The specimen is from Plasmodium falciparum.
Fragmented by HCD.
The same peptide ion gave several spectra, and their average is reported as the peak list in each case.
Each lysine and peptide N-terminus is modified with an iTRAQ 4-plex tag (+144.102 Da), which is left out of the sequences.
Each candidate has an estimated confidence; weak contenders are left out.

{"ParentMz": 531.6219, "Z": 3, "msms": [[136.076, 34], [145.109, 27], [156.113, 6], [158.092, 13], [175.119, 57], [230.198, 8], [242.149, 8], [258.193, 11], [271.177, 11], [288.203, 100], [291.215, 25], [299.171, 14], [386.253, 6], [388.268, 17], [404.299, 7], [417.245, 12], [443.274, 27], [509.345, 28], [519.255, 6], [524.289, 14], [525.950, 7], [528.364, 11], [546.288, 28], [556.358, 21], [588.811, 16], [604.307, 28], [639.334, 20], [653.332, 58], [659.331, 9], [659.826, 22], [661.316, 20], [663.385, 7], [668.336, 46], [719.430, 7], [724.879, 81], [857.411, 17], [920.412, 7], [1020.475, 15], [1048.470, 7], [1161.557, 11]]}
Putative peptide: LQGIYGRDEEIR (99%)
Modifications: only the fixed ones
Molecular formula: C66[13C]3H113N20[15N]O22
Monoisotopic mass: 1591.8440 Da
Residues the ladder does not order: Y5-R7
Annotated peaks: 136.076 -> imm. Y | 145.109 -> whole tag | 158.092 -> y1-17 | 175.119 -> y1 | 230.198 -> a1 | 258.193 -> b1 | 271.177 -> y2-17 | 288.203 -> y2 | 299.171 -> internal QGI | 386.253 -> b2 | 417.245 -> y3 | 443.274 -> b3 | 519.255 -> y8^2 | 524.289 -> b8^2 | 525.950 -> precursor-17^3 | 528.364 -> a4 | 546.288 -> y4 | 556.358 -> b4 | 588.811 -> b9^2 | 604.307 -> y10^2 | 653.332 -> b10^2 | 659.331 -> y11-18^2 | 659.826 -> y11-17^2 | 661.316 -> y5 | 668.336 -> y11^2 | 857.411 -> y7-17 | 1020.475 -> y8-17